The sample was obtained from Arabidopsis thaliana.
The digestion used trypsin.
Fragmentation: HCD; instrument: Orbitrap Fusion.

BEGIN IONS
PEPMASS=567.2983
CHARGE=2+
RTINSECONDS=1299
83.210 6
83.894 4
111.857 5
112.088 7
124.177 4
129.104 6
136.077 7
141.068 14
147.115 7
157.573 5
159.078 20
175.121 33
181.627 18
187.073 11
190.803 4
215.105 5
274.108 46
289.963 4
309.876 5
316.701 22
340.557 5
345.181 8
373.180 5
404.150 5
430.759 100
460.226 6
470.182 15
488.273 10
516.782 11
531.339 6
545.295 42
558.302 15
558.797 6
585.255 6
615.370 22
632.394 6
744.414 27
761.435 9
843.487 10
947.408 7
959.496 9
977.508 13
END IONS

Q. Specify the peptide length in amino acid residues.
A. Number of residues: 10.

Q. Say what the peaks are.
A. 175.121 y1; 531.339 y4; 632.394 y5; 316.701 y5++; 761.435 y6; 430.759 y7++; 488.273 y8++; 516.782 y9++; 159.078 b2; 274.108 b3; 373.180 b4; 959.496 b9; 615.370 y5-NH3; 744.414 y6-NH3; 843.487 y7-NH3; 141.068 b2-H2O; 585.255 b6-H2O; 345.181 a4; 558.302 p-H2O++; 558.797 p-NH3++; 215.105 internal DV; 112.088 imm. R-NH3

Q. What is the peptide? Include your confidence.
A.
1. TGDVETSLRR: 99%

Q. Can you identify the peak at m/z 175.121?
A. The ion y1 gives the peak at m/z 175.121; it corresponds to the last residue (R), charge 1+.